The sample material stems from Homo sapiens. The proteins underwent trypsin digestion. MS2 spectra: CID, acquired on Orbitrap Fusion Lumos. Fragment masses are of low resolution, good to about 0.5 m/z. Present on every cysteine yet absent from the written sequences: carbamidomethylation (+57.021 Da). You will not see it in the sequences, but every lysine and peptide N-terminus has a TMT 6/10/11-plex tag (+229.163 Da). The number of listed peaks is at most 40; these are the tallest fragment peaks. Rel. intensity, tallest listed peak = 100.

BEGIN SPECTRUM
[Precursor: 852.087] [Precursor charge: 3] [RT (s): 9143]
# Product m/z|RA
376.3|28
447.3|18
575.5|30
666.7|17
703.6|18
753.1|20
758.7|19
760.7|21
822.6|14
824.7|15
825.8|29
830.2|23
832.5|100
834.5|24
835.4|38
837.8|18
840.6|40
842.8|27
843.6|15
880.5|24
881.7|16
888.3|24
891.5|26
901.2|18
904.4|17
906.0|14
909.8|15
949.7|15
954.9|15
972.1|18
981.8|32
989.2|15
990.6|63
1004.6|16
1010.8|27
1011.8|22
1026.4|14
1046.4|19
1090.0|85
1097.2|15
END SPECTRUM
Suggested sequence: SVNEVMEWMNN[Deamidated]VMNAQAK
P(correct): 55%
Next best: SVNEVMEWMN[Deamidated]NVMNAQAK [30%]
The fragments leave the site open.
From protein: Heat shock protein 105 kDa (HSPH1, Q92598)
Location: 754-771
What each peak is, taking the likeliest candidate: 376.3 -> y(1) | 447.3 -> y(2) | 575.5 -> y(3) | 758.7 -> b(5) | 760.7 -> y(5) | 832.5 -> b(12)^2+ | 891.5 -> y(6) | 954.9 -> b(14)^2+ | 981.8 -> b(15)-18^2+ | 990.6 -> y(7) | 1090.0 -> b(17)^2+